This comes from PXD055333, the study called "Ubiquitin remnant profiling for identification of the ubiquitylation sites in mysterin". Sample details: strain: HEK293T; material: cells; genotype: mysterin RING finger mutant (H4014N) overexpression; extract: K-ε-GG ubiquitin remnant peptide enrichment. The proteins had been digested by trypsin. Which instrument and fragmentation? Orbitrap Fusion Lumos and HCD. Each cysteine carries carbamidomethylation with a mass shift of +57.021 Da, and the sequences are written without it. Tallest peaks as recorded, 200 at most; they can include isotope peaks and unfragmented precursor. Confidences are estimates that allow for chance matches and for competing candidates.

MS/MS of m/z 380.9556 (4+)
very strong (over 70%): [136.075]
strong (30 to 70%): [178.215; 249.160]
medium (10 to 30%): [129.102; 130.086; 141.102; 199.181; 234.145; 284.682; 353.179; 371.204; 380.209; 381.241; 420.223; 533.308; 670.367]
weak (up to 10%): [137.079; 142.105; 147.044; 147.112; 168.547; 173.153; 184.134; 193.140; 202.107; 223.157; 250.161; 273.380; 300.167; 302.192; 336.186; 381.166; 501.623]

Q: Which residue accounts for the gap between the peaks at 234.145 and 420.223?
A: That is a gap of 186.078, so it matches tryptophan (W) (residue mass 186.079).

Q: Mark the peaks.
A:
y1: 147.112
y2: 234.145
y3: 420.223
y4: 533.308
y5: 670.367
y1-H2O: 129.102
y1-NH3: 130.086
a2: 249.160
imm Y: 136.075
imm Y+i: 137.079
a2+i: 250.161

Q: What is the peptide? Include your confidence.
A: YLNK(gg)AFHIWSK
Posterior probability: 99%

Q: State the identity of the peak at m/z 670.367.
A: mz=670.367; ion=y5; description=the last 5 residues (HIWSK), charge 1+

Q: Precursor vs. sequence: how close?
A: The calculated m/z equals 380.9557; accordingly, the error equals -0.2 ppm.

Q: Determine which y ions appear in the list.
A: y1, y2, y3, y4 and y5.